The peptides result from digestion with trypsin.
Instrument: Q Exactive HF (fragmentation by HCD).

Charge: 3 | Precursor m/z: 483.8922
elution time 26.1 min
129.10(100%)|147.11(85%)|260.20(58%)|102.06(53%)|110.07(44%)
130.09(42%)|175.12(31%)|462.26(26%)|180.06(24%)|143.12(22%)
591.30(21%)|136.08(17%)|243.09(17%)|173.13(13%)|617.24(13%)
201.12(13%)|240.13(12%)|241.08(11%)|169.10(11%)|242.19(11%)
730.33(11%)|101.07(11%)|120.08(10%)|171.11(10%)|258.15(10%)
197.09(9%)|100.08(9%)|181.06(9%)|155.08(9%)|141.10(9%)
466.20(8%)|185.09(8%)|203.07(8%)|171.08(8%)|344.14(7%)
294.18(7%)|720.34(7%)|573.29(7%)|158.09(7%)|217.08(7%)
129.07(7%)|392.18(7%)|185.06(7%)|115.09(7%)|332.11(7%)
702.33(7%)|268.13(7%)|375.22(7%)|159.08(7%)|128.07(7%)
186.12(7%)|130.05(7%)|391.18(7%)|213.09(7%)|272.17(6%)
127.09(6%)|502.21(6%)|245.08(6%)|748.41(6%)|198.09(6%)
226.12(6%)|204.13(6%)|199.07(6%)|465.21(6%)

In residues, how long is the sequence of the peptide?
Residues: 12.

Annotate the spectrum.
147.11 (y1), 260.20 (y2), 375.22 (y3), 462.26 (y4), 591.30 (y5), 720.34 (y6), 242.19 (b2), 730.33 (b6), 129.10 (y1-H2O), 130.09 (y1-NH3), 573.29 (y5-H2O), 702.33 (y6-H2O), 332.11 (ESD internal), 502.21 (KEED internal), 102.06 (E immonium)

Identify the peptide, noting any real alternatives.
IKEEDDEESDIK - 99%

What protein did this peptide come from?
Nuclear cap-binding protein subunit 1 (ncbp-1, O01763, Caenorhabditis elegans), residues 665 to 676.

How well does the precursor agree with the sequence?
Taking 483.8912 as the calculated m/z, the error equals +2.0 ppm.

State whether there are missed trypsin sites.
Missed after K2; count 1.

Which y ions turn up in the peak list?
y1, y2, y3, y4, y5 and y6.